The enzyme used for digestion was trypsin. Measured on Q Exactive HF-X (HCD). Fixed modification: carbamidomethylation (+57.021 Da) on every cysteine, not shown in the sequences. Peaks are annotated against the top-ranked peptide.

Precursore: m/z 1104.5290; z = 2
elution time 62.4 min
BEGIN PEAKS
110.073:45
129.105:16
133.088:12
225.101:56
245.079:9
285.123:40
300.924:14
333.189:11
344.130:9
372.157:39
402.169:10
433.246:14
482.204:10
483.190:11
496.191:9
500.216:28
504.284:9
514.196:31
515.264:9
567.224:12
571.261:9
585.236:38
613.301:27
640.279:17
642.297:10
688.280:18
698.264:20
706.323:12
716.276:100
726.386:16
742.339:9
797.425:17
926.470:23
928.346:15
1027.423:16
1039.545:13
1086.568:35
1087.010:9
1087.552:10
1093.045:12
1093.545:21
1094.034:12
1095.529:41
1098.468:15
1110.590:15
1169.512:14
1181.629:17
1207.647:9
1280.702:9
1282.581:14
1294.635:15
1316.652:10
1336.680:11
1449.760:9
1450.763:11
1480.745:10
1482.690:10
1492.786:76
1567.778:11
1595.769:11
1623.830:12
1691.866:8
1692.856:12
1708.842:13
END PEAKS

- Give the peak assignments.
  285.123 -> y2 +HE, 372.157 -> y3 +S, 500.216 -> y4 +Q, 613.301 -> y5 +I, 726.386 -> y6 +L, 797.425 -> y7 +A, 926.470 -> y8 +E, 1039.545 -> y9 +I, 1110.590 -> y10 +A, 1181.629 -> y11 +A, 1280.702 -> y12 +V, 1492.786 -> y14 +PD, 1623.830 -> y15 +M, 225.101 -> b2 +HS, 514.196 -> b5 +SSD, 585.236 -> b6 +A, 716.276 -> b7 +M, 1027.423 -> b10 +PDV, 1098.468 -> b11 +A, 1169.512 -> b12 +A, 1282.581 -> b13 +I, 706.323 -> b14++ +E, 1482.690 -> b15 +A, 1595.769 -> b16 +L, 1708.842 -> b17 +I, 482.204 -> y4-H2O, 483.190 -> y4-NH3, 496.191 -> b5-H2O, 567.224 -> b6-H2O, 698.264 -> b7-H2O, 688.280 -> a7, 1095.529 -> precursor-H2O++, 110.073 -> immonium H

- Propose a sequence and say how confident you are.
  HSSSDAMPDVAAIEALIQSHE
Posterior probability: 99%
Probably co-isolated: MPDLNASSVEAAM[Oxidation]LMVEGTAR [z=2] - 344.130 -> b3, 571.261 -> b5, 642.297 -> b6, 1294.635 -> y12